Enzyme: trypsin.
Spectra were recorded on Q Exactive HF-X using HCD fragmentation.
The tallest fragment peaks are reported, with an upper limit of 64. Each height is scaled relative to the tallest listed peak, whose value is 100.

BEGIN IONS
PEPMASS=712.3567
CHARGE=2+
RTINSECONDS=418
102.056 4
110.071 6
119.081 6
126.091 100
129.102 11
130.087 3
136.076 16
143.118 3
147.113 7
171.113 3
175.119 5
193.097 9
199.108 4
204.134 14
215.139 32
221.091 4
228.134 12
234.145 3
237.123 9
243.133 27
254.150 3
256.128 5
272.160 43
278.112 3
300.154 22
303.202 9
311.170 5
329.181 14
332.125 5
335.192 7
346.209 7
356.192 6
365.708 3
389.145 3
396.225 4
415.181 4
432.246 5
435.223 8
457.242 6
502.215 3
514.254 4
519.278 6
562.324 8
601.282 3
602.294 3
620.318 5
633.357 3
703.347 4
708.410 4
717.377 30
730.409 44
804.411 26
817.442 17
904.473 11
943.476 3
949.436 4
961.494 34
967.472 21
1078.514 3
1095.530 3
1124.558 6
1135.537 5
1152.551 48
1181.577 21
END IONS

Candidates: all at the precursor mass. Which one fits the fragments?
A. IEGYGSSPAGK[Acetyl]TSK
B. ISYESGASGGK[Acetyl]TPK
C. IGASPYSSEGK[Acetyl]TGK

A; IEGYGSSPAGK[Acetyl]TSK.

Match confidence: 99%
Peak labels:
147.113	y1
234.145	y2
335.192	y3
562.324	y5
633.357	y6
730.409	y7
365.708	y7^2
817.442	y8
904.473	y9
961.494	y10
1124.558	y11
1181.577	y12
243.133	b2
300.154	b3
129.102	y1-18
130.087	y1-17
943.476	y10-18
215.139	a2
272.160	a3
703.347	prec-18^2
193.097	internal-GY-28
221.091	internal-GY
228.134	internal-GK[Acetyl]
256.128	internal-SPA
278.112	internal-GYG
311.170	internal-GK[Acetyl]T-18
329.181	internal-GK[Acetyl]T
396.225	internal-PAGK[Acetyl]
102.056	Imm-E
126.091	Imm-K(ac)-17
136.076	Imm-Y
143.118	Imm-K(ac)